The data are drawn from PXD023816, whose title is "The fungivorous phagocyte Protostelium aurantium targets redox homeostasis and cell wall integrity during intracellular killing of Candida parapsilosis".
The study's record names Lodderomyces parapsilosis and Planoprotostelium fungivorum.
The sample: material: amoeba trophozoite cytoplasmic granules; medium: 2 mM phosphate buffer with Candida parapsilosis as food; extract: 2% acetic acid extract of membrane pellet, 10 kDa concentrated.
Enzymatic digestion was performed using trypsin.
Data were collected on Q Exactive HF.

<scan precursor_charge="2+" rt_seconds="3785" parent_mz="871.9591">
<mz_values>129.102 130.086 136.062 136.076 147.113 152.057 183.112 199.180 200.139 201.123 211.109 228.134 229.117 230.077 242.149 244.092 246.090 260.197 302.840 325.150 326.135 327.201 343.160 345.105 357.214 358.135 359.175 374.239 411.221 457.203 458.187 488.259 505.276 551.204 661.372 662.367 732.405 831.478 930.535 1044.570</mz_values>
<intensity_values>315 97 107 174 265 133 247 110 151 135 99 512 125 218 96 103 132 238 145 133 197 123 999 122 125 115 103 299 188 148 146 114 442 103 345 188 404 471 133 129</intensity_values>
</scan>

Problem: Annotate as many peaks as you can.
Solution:
- 147.113: y1
- 260.197: y2
- 374.239: y3
- 505.276: y4
- 661.372: y6
- 732.405: y7
- 831.478: y8
- 930.535: y9
- 1044.570: y10
- 228.134: b2
- 343.160: b3
- 129.102: y1-H2O
- 130.086: y1-NH3
- 357.214: y3-NH3
- 488.259: y4-NH3
- 211.109: b2-NH3
- 325.150: b3-H2O
- 326.135: b3-NH3
- 200.139: a2
- 201.123: internal DL-CO
- 229.117: internal DL
- 230.077: internal ND
- 244.092: internal DQ
- 246.090: internal MN
- 327.201: internal VVAG
- 358.135: internal DQN
- 359.175: internal MNL
- 457.203: internal DQNV
- 458.187: internal NDLD

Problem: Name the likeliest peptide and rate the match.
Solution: {"LNDLDQNVVAGVMNLK": "almost certain, 99%"}

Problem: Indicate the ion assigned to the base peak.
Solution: m/z 343.160 is b3: the first 3 residues (LND), charge 1+.

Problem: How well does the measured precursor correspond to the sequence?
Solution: By calculation the m/z is 871.9589, which means an error of +0.2 ppm.

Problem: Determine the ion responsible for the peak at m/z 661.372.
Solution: m/z: 661.372 | Ion: y6 | Description: the last 6 residues (GVMNLK), charge 1+

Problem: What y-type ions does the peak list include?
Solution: y1, y2, y3, y4, y6, y7, y8, y9 and y10.